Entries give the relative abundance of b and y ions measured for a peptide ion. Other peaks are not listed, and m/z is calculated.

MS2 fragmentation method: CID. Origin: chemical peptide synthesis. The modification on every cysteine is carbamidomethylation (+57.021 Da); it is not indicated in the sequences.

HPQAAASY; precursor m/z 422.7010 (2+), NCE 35
182.081=47 "y1";
217.611=19 "b4^2";
235.119=5 "b2";
269.113=51 "y2";
332.164=20 "b7^2";
340.150=17 "y3";
363.178=11 "b3";
411.187=100 "y4";
434.215=1 "b4";
505.252=17 "b5";
576.289=52 "b6";
610.283=2 "y6";
663.321=78 "b7";
707.336=1 "y7"

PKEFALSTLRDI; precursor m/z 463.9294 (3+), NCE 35
309.184=20 "y5^2";
343.697=100 "b6^2";
352.701=40 "y6^2";
355.198=5 "b3";
387.213=15 "b7^2";
403.230=30 "y3";
409.243=10 "y7^2";
437.737=10 "b8^2";
494.279=5 "b9^2";
516.314=70 "y4";
572.330=15 "b10^2";
573.303=20 "b5";
617.362=65 "y5";
629.843=25 "b11^2";
686.387=55 "b6";
704.394=85 "y6";
773.419=10 "b7"

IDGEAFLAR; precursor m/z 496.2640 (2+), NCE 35
175.119=8 "y1";
229.118=46 "b2";
246.156=17 "y2";
286.140=6 "b3";
359.240=32 "y3";
382.208=5 "y7^2";
415.182=27 "b4";
439.722=20 "y8^2";
486.219=14 "b5";
506.309=61 "y4";
577.346=77 "y5";
633.288=11 "b6";
706.388=7 "y6";
746.372=8 "b7";
763.410=100 "y7";
817.409=5 "b8";
878.437=23 "y8"

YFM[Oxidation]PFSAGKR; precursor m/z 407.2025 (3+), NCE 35
259.656=1 "y5^2";
311.139=12 "b2";
333.190=2 "y6^2";
360.235=2 "y3";
381.716=36 "y7^2";
431.272=2 "y4";
455.234=100 "y8^2";
458.174=6 "b3";
518.305=3 "y5";
528.768=34 "y9^2";
762.426=2 "y7"

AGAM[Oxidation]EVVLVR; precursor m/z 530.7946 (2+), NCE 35
175.119=21 "y1";
200.103=6 "b3";
274.187=31 "y2";
347.138=19 "b4";
387.271=81 "y3";
431.247=61 "y7^2";
466.765=53 "y8^2";
476.181=16 "b5";
486.340=100 "y4";
495.276=13 "y9^2";
575.249=34 "b6";
585.408=62 "y5";
674.318=42 "b7";
714.451=74 "y6";
787.402=29 "b8";
861.486=18 "y7";
886.470=42 "b9";
932.523=3 "y8"

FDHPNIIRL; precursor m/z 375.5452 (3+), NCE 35
132.102=2 "y1";
201.147=2 "y3^2";
249.111=1 "b4^2";
257.689=3 "y4^2";
263.103=5 "b2";
288.203=10 "y2";
306.132=11 "b5^2";
363.237=100 "y6^2";
400.162=35 "b3";
401.287=47 "y3";
431.767=12 "y7^2";
489.280=55 "y8^2";
497.214=3 "b4";
514.371=9 "y4";
611.257=9 "b5";
628.414=2 "y5";
724.341=2 "b6";
725.467=4 "y6"

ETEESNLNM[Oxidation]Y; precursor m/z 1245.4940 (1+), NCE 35
443.159=34 "y3";
489.183=9 "b4";
556.244=28 "y4";
576.215=13 "b5";
670.286=38 "y5";
690.258=15 "b6";
757.319=55 "y6";
803.342=62 "b7";
886.361=25 "y7";
917.385=36 "b8";
1015.404=30 "y8";
1064.420=100 "b9"

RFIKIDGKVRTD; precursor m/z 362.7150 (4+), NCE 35
235.092=1 "y2";
245.635=2 "y4^2";
301.835=3 "y8^3";
304.177=4 "b2";
309.682=1 "y5^2";
329.724=8 "b5^2";
338.193=100 "y6^2";
344.533=4 "y9^3";
353.222=3 "b9^3";
387.237=73 "b6^2";
391.194=7 "y3";
395.706=8 "y7^2";
405.256=1 "b10^3";
415.748=2 "b7^2";
417.261=12 "b3";
452.248=10 "y8^2";
479.795=5 "b8^2";
490.262=20 "y4";
516.296=4 "y9^2";
545.356=5 "b4"

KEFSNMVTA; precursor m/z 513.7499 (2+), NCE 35
191.103=33 "y2";
290.171=4 "y3";
369.168=1 "b6^2";
405.213=7 "b3";
418.702=9 "b7^2";
421.212=3 "y4";
469.226=64 "b8^2";
492.245=3 "b4";
606.288=3 "b5";
622.286=3 "y6";
737.329=14 "b6";
769.355=2 "y7";
836.397=100 "b7";
937.445=8 "b8"

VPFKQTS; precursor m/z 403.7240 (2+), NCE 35
197.128=6 "b2";
305.663=3 "y5^2";
351.203=8 "b6^2";
354.190=100 "y6^2";
463.251=2 "y4";
610.320=18 "y5";
701.398=2 "b6";
707.372=11 "y6"